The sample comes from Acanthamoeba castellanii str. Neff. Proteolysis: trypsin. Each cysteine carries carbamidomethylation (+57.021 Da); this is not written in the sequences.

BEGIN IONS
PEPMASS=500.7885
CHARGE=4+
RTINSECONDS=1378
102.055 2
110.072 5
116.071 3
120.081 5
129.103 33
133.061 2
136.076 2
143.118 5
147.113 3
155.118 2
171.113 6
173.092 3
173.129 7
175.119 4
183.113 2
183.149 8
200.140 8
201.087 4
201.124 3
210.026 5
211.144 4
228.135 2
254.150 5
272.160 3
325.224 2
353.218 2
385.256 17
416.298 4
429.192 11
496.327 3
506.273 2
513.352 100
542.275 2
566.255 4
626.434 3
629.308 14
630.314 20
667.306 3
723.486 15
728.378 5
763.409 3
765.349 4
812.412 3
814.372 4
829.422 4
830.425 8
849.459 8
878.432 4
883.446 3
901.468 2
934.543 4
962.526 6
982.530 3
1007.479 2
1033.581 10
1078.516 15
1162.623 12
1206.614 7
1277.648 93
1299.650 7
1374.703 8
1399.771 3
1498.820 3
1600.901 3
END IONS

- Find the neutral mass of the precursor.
  1999.125 Da, calculated as (m/z − 1.00728) × 4.

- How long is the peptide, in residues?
  18 residues.

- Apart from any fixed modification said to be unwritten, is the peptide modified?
  No.

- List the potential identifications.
  1. AKAELAQHLAEDPLPLRK (99%)

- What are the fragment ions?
  102.06 E immonium; 110.07 H immonium; 129.10 y1-H2O; 147.11 y1; 173.09 int AE-CO; 183.11 b2-NH3; 183.15 int PL-CO; 200.14 b2; 201.09 int AE; 211.14 int PL; 254.15 b3-NH3; 416.30 y3; 496.33 y4-NH3; 513.35 y4; 626.43 y5; 723.49 y6; 849.46 b8; 1033.58 b10; 1162.62 b11; 1277.65 b12; 1374.70 b13; 1399.77 y12-NH3

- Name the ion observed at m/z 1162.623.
  You are looking at b11 at m/z 1162.623, which corresponds to the first 11 residues (AKAELAQHLAE), charge 1+.